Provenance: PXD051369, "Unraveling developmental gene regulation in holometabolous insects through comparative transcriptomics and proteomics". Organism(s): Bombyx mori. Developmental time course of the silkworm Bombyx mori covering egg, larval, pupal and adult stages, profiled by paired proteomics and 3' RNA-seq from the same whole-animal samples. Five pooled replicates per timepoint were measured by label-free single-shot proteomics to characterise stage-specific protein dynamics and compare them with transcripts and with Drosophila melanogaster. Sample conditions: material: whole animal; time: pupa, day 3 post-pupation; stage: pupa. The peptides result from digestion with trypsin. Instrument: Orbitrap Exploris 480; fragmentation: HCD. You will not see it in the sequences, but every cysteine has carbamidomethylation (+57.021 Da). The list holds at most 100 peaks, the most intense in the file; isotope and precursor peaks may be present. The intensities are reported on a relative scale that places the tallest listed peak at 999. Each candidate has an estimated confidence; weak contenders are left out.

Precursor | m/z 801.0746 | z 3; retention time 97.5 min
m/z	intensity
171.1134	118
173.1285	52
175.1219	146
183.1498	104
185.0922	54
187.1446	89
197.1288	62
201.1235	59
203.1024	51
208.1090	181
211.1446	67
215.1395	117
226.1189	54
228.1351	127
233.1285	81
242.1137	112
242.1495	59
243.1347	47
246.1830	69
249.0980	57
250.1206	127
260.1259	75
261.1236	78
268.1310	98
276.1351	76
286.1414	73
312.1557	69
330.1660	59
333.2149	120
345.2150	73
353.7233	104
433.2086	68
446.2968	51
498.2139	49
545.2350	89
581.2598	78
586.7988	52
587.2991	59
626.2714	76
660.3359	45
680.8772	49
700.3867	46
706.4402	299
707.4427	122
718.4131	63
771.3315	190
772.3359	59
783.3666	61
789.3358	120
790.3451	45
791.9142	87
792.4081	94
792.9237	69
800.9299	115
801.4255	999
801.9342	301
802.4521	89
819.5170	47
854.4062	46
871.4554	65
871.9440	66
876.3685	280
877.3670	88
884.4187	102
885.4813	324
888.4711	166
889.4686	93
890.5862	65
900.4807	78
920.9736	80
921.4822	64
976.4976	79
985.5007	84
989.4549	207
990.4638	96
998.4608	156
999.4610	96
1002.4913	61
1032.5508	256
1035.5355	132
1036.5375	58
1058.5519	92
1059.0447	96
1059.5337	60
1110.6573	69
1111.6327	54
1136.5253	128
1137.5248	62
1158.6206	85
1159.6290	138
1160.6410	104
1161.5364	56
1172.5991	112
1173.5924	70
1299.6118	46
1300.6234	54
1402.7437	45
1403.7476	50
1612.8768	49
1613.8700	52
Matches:
- (ac)-DKFQVNLDVQHFSPEEISVK (75%)
- DK(ac)FQVNLDVQHFSPEEISVK (10%)
Measured neutral mass: 2400.202 Da
Fragment matches, taking the likeliest candidate: 888.4711 = y8 | 1035.5355 = y9 | 333.2149 = y3 | 215.1395 = y4-NH3++ | 1172.5991 = y10 | 268.1310 = b2-H2O | 1059.0447 = y18++ isotope | 889.4686 = y8 isotope | 1058.5519 = y18++ | 920.9736 = y16++ | 976.4976 = y17-NH3++ | 286.1414 = b2 | 1173.5924 = y10 isotope | 312.1557 = int. EIS-H2O | 246.1830 = y2 | 433.2086 = b3 | 871.4554 = y15++ | 921.4822 = y16++ isotope | 1002.4913 = b8 | 330.1660 = int. EIS | 587.2991 = y10++ isotope | 1036.5375 = y9 isotope | 586.7988 = y10++ | 446.2968 = y4 | 660.3359 = b5